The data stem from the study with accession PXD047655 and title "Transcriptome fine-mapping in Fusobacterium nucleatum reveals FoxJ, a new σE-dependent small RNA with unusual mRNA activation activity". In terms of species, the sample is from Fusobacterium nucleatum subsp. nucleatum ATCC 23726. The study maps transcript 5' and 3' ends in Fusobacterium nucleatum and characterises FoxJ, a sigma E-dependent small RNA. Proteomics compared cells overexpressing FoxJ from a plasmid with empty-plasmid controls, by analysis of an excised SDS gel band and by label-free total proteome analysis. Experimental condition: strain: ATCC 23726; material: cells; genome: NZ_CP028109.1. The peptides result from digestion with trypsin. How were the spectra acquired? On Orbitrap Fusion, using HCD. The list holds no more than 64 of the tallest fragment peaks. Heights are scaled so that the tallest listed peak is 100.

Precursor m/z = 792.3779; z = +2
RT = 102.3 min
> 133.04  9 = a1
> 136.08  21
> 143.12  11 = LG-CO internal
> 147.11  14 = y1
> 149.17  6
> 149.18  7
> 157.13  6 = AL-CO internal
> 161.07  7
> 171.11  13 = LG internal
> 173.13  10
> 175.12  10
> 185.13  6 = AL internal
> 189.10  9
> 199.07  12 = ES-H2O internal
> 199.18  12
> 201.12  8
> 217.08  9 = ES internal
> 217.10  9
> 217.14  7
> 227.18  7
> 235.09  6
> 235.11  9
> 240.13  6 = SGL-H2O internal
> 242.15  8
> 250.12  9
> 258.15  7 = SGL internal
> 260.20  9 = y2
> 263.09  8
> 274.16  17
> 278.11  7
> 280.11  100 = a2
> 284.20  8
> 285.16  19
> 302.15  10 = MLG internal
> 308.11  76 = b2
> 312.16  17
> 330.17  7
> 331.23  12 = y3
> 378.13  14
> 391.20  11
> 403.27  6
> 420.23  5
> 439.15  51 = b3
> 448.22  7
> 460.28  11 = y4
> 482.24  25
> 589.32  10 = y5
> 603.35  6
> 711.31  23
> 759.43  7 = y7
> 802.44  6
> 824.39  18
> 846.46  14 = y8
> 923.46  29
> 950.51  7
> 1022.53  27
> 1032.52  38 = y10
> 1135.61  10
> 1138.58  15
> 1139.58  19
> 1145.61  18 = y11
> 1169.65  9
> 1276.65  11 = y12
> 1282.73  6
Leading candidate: C(cam)FMLGESGLEEALK (prob. 0.70); C(cam)FMIGESGLEEALK (prob. 0.30)
Mass alone cannot separate the I and L versions.
Neutral mass: 1582.741 Da